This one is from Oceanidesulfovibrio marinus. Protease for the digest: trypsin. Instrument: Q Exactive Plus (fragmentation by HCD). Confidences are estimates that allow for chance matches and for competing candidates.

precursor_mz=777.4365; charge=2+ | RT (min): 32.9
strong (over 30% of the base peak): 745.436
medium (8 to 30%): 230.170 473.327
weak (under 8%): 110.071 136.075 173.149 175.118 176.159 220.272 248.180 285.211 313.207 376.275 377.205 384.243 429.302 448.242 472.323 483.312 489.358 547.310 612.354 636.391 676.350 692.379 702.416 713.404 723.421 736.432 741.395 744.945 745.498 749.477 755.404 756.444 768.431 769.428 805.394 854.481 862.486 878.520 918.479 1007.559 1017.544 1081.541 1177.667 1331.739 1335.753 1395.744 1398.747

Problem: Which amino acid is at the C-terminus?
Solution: K = lysine.

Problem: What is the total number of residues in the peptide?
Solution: 9 residues long.

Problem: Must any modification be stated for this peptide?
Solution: Yes, it carries a TMT 6/10/11-plex tag on the N-terminus, oxidation on M1 and a TMT 6/10/11-plex tag on K9.

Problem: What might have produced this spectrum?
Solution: {"(+229.16)-M(+15.99)AVEELYPK(+229.16)": "99%"}

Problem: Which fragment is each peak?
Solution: 376.275 y1; 473.327 y2; 636.391 y3; 749.477 y4; 878.520 y5; 1007.559 y6; 1177.667 y8; 377.205 b1; 448.242 b2; 547.310 b3; 676.350 b4; 805.394 b5; 918.479 b6; 1081.541 b7; 384.243 b2-CH4SO; 483.312 b3-CH4SO; 612.354 b4-CH4SO; 741.395 b5-CH4SO; 854.481 b6-CH4SO; 1017.544 b7-CH4SO; 745.436 precursor-CH4SO^2; 768.431 precursor-H2O^2; 136.075 immonium Y; 230.170 cleaved tag